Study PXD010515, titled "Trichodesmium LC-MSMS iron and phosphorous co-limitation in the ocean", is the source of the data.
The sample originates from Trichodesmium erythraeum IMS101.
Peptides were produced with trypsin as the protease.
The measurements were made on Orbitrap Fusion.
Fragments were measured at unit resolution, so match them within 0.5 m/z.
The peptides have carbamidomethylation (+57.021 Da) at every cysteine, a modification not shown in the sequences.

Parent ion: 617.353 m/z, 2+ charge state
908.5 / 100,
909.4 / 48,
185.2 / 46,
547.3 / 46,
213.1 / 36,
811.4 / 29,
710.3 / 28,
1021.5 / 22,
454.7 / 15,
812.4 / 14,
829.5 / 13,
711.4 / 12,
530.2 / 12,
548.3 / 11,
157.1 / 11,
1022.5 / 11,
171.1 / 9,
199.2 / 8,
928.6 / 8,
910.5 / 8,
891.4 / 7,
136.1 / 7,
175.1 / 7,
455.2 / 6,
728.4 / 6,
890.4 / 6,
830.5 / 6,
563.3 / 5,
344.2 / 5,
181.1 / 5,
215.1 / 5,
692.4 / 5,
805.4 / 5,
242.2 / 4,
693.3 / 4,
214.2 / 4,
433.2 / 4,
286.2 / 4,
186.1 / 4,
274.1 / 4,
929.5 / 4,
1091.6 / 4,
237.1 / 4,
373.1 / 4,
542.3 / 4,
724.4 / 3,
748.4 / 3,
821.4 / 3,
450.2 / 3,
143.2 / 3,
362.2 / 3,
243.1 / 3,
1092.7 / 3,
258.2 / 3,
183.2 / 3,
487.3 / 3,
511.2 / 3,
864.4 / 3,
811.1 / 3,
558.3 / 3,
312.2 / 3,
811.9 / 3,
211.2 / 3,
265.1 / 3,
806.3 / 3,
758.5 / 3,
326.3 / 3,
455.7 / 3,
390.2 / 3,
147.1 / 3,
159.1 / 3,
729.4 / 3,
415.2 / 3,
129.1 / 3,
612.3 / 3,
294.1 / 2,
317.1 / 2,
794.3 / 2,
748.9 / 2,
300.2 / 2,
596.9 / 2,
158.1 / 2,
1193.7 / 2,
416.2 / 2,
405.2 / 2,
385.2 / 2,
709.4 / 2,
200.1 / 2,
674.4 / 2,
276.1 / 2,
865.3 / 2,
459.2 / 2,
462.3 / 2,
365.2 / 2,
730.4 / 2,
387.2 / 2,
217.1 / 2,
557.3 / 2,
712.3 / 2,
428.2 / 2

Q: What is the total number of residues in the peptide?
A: It contains 10 residues.

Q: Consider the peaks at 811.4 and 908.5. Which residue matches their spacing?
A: The gap is 97.1, which matches proline (P), residue mass 97.1.

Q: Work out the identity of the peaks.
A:
| m/z | ion |
|---|---|
| 175.1 | y1+ |
| 450.2 | y3+ |
| 547.3 | y4+ |
| 710.3 | y5+ |
| 811.4 | y6+ |
| 908.5 | y7+ |
| 454.7 | y7++ |
| 1021.5 | y8+ |
| 213.1 | b2+ |
| 326.3 | b3+ |
| 157.1 | y1-H2O+ |
| 286.2 | y2-NH3+ |
| 433.2 | y3-NH3+ |
| 530.2 | y4-NH3+ |
| 794.3 | y6-NH3+ |
| 890.4 | y7-H2O+ |
| 891.4 | y7-NH3+ |
| 185.2 | a2+ |
| 136.1 | imm. Y |
| 548.3 | y4+ iso1 |
| 711.4 | y5+ iso1 |
| 909.4 | y7+ iso1 |
| 1022.5 | y8+ iso1 |

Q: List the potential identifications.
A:
1. VILPTYPFQR, 0.99

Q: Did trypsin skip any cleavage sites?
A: No missed sites.

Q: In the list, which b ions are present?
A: b2 and b3.